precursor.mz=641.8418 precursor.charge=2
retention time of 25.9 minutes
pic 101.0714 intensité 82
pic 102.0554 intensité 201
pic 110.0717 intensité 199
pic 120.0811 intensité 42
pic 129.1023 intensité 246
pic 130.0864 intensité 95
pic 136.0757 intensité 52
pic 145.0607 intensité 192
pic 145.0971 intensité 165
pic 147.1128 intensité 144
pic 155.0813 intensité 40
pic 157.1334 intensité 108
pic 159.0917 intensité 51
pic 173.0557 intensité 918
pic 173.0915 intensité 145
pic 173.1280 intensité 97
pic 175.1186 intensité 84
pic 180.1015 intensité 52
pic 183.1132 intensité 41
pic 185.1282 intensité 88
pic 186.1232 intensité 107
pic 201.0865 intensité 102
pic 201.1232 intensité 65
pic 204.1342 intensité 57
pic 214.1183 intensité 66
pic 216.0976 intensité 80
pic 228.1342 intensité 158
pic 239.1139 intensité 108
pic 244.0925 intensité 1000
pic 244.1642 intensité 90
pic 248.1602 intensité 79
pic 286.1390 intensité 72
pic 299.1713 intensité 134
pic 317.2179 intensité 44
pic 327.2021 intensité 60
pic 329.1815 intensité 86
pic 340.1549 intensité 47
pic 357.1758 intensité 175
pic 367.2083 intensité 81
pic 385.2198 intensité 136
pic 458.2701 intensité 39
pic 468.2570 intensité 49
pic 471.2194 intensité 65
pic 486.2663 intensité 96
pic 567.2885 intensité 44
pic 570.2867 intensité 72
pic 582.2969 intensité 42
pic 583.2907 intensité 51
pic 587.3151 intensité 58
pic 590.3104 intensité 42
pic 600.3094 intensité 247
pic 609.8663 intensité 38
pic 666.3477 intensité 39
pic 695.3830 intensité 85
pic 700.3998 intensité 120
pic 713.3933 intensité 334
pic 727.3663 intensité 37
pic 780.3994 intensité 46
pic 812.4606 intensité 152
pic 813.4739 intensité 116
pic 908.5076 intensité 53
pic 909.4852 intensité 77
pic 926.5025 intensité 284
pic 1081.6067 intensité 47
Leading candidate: (carb)-EALNVINTHTK - 0.99
Modified residues: carbamylation on the N-terminus | Elemental formula: C54H91N17O19 | Theoretical neutral mass: 1281.6677 Da | Explained intensity: 75% | Bonds covered: 10 of 10 | Precursor neutral mass: 1281.669 Da
Fragment matches:
pic 101.0714 intensité 82 <unassigned>
pic 102.0554 intensité 201 <immonium E>
pic 110.0717 intensité 199 <immonium H>
pic 120.0811 intensité 42 <unassigned>
pic 129.1023 intensité 246 <y1-H2O>
pic 130.0864 intensité 95 <y1-NH3>
pic 136.0757 intensité 52 <unassigned>
pic 145.0607 intensité 192 <a1>
pic 145.0971 intensité 165 <unassigned>
pic 147.1128 intensité 144 <y1>
pic 155.0813 intensité 40 <unassigned>
pic 157.1334 intensité 108 <int(AL-CO)>
pic 159.0917 intensité 51 <unassigned>
pic 173.0557 intensité 918 <b1>
pic 173.0915 intensité 145 <unassigned>
pic 173.1280 intensité 97 <unassigned>
pic 175.1186 intensité 84 <unassigned>
pic 180.1015 intensité 52 <unassigned>
pic 183.1132 intensité 41 <unassigned>
pic 185.1282 intensité 88 <int(AL)>
pic 186.1232 intensité 107 <int(NV-CO)>
pic 201.0865 intensité 102 <unassigned>
pic 201.1232 intensité 65 <unassigned>
pic 204.1342 intensité 57 <unassigned>
pic 214.1183 intensité 66 <int(NV)>
pic 216.0976 intensité 80 <a2>
pic 228.1342 intensité 158 <int(LN)>
pic 239.1139 intensité 108 <int(TH)>
pic 244.0925 intensité 1000 <b2>
pic 244.1642 intensité 90 <unassigned>
pic 248.1602 intensité 79 <y2>
pic 286.1390 intensité 72 <unassigned>
pic 299.1713 intensité 134 <int(ALN)>
pic 317.2179 intensité 44 <unassigned>
pic 327.2021 intensité 60 <int(LNV)>
pic 329.1815 intensité 86 <a3>
pic 340.1549 intensité 47 <unassigned>
pic 357.1758 intensité 175 <b3>
pic 367.2083 intensité 81 <y3-H2O>
pic 385.2198 intensité 136 <y3>
pic 458.2701 intensité 39 <unassigned>
pic 468.2570 intensité 49 <y4-H2O>
pic 471.2194 intensité 65 <b4>
pic 486.2663 intensité 96 <y4>
pic 567.2885 intensité 44 <unassigned>
pic 570.2867 intensité 72 <b5>
pic 582.2969 intensité 42 <y5-H2O>
pic 583.2907 intensité 51 <unassigned>
pic 587.3151 intensité 58 <unassigned>
pic 590.3104 intensité 42 <unassigned>
pic 600.3094 intensité 247 <y5>
pic 609.8663 intensité 38 <unassigned>
pic 666.3477 intensité 39 <b6-NH3>
pic 695.3830 intensité 85 <y6-H2O>
pic 700.3998 intensité 120 <unassigned>
pic 713.3933 intensité 334 <y6>
pic 727.3663 intensité 37 <unassigned>
pic 780.3994 intensité 46 <unassigned>
pic 812.4606 intensité 152 <y7>
pic 813.4739 intensité 116 <unassigned>
pic 908.5076 intensité 53 <unassigned>
pic 909.4852 intensité 77 <y8-NH3>
pic 926.5025 intensité 284 <y8>
pic 1081.6067 intensité 47 <unassigned>

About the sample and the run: Sample origin: Homo sapiens. Conditions of this sample: material: lung tissue; clinical group: lung squamous cell carcinoma tumor; method: label-free LC-MS/MS, Q Exactive, basic reversed-phase fractionation; fraction: bRPLC fraction 01. For digestion, trypsin was used. Method used for fragmentation: HCD.